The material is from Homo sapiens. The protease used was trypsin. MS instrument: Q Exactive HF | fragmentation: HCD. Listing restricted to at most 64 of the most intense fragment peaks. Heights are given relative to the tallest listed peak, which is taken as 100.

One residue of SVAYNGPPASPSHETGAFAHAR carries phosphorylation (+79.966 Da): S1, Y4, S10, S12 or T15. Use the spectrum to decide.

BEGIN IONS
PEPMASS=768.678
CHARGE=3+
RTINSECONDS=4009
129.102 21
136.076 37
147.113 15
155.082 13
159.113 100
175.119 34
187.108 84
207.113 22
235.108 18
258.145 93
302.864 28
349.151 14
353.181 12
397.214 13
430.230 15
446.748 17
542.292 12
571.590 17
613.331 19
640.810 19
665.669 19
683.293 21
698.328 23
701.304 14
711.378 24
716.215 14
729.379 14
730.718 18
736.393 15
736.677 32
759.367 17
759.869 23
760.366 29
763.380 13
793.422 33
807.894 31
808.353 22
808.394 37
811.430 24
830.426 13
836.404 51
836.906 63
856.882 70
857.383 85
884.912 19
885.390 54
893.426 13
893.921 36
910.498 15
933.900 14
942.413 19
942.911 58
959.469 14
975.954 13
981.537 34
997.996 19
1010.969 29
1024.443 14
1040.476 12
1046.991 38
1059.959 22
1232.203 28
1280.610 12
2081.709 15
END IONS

Checked against y12(2+) at 640.810 and y12 at 1280.610: S10 fits, no fit for S12. Compatible with y12(2+) at 640.810, y8 at 830.426 and y9 at 959.469: S10. Not compatible: T15. The ions y15(2+) at 808.353, y16(2+) at 856.882 and y17(2+) at 885.390 fit S10 and not Y4. Modification site S10, peptide SVAYNGPPAS(+79.97)PSHETGAFAHAR.

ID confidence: near certain, 99%
Labelled peaks:
175.119 y1 +R
729.379 y7
830.426 y8 +T
959.469 y9 +E
1280.610 y12 +PSH
640.810 y12(2+)
808.353 y15(2+) +PAS(+79.97)
856.882 y16(2+) +P
885.390 y17(2+) +G
942.413 y18(2+) +N
187.108 b2 +SV
258.145 b3 +A
759.367 y15-98(2+)
807.894 y16-98(2+)
836.404 y17-98(2+)
893.426 y18-98(2+)
933.900 y18-17(2+)
159.113 a2
349.151 internal-AYN
136.076 imm. Y
759.869 y15-98(2+) iso1
760.366 y15-98(2+) iso2
808.394 y16-98(2+) iso1
836.906 y17-98(2+) iso1
857.383 y16(2+) iso1